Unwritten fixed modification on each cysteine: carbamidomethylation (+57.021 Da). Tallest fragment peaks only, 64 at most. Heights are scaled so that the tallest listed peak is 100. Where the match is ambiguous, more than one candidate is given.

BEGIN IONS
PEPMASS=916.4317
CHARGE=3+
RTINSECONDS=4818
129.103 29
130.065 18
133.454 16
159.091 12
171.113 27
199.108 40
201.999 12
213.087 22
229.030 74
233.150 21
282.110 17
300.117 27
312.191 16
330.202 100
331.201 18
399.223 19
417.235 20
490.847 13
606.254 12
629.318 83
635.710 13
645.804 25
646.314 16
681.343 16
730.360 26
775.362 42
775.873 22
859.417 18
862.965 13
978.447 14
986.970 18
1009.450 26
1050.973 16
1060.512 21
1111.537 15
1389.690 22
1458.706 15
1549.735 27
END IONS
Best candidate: KAFQYVETHGEVCPANWTPDSPTI
Confidence: 90%
Also possible: none
Modifications: only the fixed ones
Chemical formula: C123H179N31O39S
Theoretical neutral mass: 2746.2697 Da
Intensity explained: 59%
Cleavages seen: 9 of 23
Precursor neutral mass: 2746.273 Da
Labelled peaks: 159.091 -> imm. W; 171.113 -> internal-TP-CO; 199.108 -> internal-TP; 213.087 -> internal-PD; 233.150 -> y2; 312.191 -> y3-H2O; 330.202 -> y3; 399.223 -> y4-H2O; 417.235 -> y4; 629.318 -> y6; 645.804 -> b11 2+; 730.360 -> y7; 775.362 -> b13 2+; 859.417 -> b15 2+; 1009.450 -> b17 2+; 1050.973 -> b18-H2O 2+; 1389.690 -> b12; 1549.735 -> b13

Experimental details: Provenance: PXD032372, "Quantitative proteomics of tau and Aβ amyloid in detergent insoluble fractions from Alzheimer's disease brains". This one is from Homo sapiens. Conditions of this sample: material: frontal cortex; clinical group: Alzheimer's disease. Peptides were generated by digestion with Lys-N. Note that the data were acquired on Orbitrap Eclipse with HCD fragmentation.